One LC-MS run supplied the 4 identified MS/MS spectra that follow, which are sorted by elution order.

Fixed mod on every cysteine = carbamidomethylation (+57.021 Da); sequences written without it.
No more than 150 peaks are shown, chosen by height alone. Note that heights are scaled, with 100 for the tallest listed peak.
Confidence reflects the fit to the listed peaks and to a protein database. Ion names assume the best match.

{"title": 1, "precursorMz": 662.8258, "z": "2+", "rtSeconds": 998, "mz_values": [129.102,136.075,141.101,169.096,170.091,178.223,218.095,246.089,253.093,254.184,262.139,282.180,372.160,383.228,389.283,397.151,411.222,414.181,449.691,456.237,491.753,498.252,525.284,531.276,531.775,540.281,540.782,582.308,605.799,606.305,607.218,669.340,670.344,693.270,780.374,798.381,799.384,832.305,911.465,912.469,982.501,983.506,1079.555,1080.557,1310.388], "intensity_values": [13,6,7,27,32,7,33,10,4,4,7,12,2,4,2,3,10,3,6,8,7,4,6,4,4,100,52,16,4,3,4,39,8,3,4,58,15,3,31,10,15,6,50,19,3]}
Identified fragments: 525.284 y5 | 582.308 y6 | 669.340 y7 | 798.381 y8 | 911.465 y9 | 456.237 y9^2 | 982.501 y10 | 491.753 y10^2 | 1079.555 y11 | 540.281 y11^2 | 605.799 y12^2 | 246.089 b2 | 414.181 b4 | 780.374 y8-18 | 531.276 y11-18^2 | 397.151 b4-17 | 218.095 a2 | 141.101 internal PA-28 | 169.096 internal PA | 282.180 internal PAI | 411.222 internal PAIE | 498.252 internal PAIES | 531.775 y11-18^2+i | 540.782 y11^2+i | 606.305 y12^2+i | 670.344 y7+i | 799.384 y8+i | 912.469 y9+i | 983.506 y10+i | 1080.557 y11+i
Putative peptide: NMPAIESGGGHVR
Reliability: almost certain

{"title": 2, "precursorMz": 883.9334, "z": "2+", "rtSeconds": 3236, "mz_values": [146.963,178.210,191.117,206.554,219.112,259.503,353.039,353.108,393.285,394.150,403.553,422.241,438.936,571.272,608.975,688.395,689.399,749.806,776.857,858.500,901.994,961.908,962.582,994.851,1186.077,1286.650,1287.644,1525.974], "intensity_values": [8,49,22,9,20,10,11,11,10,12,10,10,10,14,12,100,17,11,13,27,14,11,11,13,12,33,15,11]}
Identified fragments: 688.395 y6 | 858.500 y8 | 1286.650 y12 | 219.112 b2 | 191.117 a2 | 689.399 y6+i | 1287.644 y12+i
Putative peptide: AFFDPSDEGIPITTTR
Reliability: highly likely

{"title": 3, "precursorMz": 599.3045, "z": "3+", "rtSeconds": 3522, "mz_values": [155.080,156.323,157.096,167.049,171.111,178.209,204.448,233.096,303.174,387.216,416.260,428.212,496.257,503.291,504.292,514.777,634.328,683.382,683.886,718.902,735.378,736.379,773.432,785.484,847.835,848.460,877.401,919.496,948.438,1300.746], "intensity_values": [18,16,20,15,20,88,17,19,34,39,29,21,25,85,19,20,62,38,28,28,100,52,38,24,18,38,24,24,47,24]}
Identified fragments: 303.174 y3 | 416.260 y4 | 503.291 y5 | 634.328 y6 | 735.378 y7 | 848.460 y8 | 919.496 y9 | 428.212 b5 | 877.401 b9 | 948.438 b10 | 157.096 a2 | 233.096 internal TM | 504.292 y5+i | 736.379 y7+i
Putative peptide: SPSGVSSFQALTMSLAGR
Reliability: highly likely

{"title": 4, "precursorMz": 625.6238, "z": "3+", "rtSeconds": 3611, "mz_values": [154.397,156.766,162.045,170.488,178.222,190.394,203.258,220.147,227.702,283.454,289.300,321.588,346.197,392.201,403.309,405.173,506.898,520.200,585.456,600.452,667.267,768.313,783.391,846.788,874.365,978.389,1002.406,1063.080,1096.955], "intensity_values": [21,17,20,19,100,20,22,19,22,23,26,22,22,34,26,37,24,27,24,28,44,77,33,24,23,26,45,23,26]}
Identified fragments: 405.173 y3 | 520.200 y4 | 667.267 y5 | 768.313 y6 | 1002.406 y8
Putative peptide: LCNLASITSFTFDDDR
Reliability: highly likely

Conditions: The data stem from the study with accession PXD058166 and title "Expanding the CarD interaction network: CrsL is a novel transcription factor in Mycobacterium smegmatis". Taxonomy: Mycolicibacterium smegmatis. FLAG pull-downs were used to find interaction partners of the essential transcription factor CarD and of ApeB in Mycobacterium smegmatis. Eluates from CarD-FLAG, ApeB-FLAG and untagged wild-type strains were analysed at exponential and stationary growth phase, one run each. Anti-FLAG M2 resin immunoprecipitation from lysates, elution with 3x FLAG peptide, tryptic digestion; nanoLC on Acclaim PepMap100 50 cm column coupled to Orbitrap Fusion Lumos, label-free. The sample: material: cells; genotype: wild type (untagged); time: stationary phase (24 h); medium: Middlebrook 7H9 with 0.2% glycerol and 0.05% Tween 80; extract: anti-FLAG immunoprecipitation eluate. The peptides result from digestion with trypsin. The measurements used Orbitrap Fusion Lumos as the mass spectrometer and HCD for fragmentation.